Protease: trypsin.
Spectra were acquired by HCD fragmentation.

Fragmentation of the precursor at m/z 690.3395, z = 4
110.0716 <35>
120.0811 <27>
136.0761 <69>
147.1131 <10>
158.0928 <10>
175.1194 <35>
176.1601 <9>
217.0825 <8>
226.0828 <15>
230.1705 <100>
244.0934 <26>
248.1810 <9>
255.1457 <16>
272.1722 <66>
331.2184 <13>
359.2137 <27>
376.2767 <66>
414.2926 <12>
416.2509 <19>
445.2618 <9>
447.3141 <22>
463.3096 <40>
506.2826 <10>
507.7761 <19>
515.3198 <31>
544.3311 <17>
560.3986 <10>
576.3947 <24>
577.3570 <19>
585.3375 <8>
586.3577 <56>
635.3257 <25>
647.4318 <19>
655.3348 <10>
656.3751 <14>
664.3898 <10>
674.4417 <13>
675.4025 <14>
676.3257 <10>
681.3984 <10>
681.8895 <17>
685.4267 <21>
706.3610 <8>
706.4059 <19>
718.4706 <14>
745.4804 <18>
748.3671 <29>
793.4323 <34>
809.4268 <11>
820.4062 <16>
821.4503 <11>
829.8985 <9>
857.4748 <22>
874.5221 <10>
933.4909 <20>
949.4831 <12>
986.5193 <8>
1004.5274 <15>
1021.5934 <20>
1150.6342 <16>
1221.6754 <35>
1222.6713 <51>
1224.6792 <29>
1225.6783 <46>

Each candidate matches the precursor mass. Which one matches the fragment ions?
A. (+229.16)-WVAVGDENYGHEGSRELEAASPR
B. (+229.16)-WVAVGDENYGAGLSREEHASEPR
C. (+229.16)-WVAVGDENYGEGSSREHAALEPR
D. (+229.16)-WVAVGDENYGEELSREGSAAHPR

C
Match counts for b and y ions: 10 for A, 10 for B, 14 for C and 11 for D.

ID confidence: 99%
Matched peaks: {"imm. H": 110.0716, "imm. Y": 136.0761, "y1-NH3": 158.0928, "y1": 175.1194, "internal GEG-H2O": 226.0828, "whole tag": 230.1705, "internal GEG": 244.0934, "y2-NH3": 255.1457, "y2": 272.1722, "b1": 416.2509, "b2": 515.3198, "y5": 585.3375, "b3": 586.3577, "y12^2+": 655.3348, "y6": 656.3751, "b4": 685.4267, "y14^2+": 748.3671, "y7": 793.4323, "y15^2+": 829.8985, "b6": 857.4748, "b7": 986.5193}